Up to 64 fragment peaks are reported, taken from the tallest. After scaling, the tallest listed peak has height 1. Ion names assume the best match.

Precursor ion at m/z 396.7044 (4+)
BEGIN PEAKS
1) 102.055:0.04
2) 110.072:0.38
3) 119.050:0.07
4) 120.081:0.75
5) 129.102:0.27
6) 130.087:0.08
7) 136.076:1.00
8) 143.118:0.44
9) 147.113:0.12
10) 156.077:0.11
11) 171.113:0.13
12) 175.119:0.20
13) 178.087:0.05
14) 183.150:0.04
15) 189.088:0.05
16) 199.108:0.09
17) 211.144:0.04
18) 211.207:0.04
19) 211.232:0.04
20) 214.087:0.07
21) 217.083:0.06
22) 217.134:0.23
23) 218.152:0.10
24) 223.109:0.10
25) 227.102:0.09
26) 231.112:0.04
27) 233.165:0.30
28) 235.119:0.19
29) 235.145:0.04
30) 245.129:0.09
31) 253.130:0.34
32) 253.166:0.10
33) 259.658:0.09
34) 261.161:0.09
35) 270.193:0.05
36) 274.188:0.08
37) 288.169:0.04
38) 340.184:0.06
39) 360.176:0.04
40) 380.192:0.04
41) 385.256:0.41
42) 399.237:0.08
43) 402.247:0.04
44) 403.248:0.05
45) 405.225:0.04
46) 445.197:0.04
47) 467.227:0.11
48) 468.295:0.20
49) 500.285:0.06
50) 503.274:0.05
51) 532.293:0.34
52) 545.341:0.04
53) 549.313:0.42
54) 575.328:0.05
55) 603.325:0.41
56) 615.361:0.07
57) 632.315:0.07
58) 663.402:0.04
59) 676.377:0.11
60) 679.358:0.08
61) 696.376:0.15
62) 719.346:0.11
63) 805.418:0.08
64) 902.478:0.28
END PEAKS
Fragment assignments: y1 = 156.077, y2 = 253.130, y4 = 503.274, y5 = 632.315, y6 = 719.346, y6++ = 360.176, b2 = 270.193, b3 = 399.237, b5 = 603.325, y2-H2O = 235.119, b2-NH3 = 253.166, a5 = 575.328, int(ELH) = 380.192, int(FGVY) = 467.227, imm. E = 102.055, imm. H = 110.072, imm. F = 120.081, imm. Y = 136.076
Sequence: IREFGVYSELHPH
Est. probability: 99%
Modified residues: none
Molecular formula: C73H106N20O20
Calculated mass: 1582.7892 Da
Intensity explained: 41%
Bond coverage: 8 of 12
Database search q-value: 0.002
Cleavage: one end was not made by the enzyme
Order taken from the database: I1-R2, F4-G5, V6-Y7, L10-H11

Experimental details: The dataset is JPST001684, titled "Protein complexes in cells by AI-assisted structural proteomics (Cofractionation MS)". Source species: Bacillus subtilis subsp. subtilis str. 168. Sample conditions: strain: 168. Protease: trypsin. For these measurements the instrument was Q Exactive.